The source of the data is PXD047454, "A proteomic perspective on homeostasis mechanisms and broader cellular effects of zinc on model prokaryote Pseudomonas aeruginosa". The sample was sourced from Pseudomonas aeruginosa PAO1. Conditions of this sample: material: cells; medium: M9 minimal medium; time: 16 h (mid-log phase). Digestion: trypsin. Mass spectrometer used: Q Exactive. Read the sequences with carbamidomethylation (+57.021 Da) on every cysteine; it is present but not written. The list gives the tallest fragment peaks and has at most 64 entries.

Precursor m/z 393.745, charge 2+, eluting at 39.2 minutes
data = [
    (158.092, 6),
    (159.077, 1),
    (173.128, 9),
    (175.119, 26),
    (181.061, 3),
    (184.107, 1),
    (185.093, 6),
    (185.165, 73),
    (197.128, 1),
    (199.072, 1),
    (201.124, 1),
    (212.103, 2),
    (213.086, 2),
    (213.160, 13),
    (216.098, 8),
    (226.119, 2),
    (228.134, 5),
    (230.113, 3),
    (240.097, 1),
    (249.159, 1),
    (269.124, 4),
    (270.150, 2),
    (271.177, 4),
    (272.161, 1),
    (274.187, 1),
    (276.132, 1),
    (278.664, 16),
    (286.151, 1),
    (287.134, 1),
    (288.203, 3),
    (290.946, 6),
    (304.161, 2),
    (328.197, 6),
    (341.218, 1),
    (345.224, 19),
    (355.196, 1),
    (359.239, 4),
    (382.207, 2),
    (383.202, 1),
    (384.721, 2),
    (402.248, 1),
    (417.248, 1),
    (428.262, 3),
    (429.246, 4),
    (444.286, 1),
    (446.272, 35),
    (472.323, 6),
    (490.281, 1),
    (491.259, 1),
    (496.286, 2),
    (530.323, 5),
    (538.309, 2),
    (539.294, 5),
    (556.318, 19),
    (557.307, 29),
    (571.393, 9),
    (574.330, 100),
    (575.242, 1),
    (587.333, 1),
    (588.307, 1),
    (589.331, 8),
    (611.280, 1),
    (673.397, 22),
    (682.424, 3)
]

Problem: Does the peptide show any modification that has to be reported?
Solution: No, there is none to report.

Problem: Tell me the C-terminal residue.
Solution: R, that is, arginine.

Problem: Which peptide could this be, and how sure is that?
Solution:
- LVQTGLR (0.99)

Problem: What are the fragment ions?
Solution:
  158.092 y_1-NH3+
  159.077 TG internal
  175.119 y_1+
  185.165 a_2+
  212.103 QT-H2O internal
  213.160 b_2+
  228.134 VQ internal
  230.113 QT internal
  269.124 QTG-H2O internal
  271.177 y_2-NH3+
  272.161 TGL internal
  278.664 y_5-H2O++
  287.134 QTG internal
  288.203 y_2+
  328.197 y_3-NH3+
  341.218 b_3+
  345.224 y_3+
  428.262 y_4-H2O+
  429.246 y_4-NH3+
  446.272 y_4+
  556.318 y_5-H2O+
  557.307 y_5-NH3+
  574.330 y_5+
  673.397 y_6+

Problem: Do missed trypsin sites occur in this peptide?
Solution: None.

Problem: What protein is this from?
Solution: Glutamate synthase [NADPH] large chain (gltB, Q9HUD5), residues 637 to 643.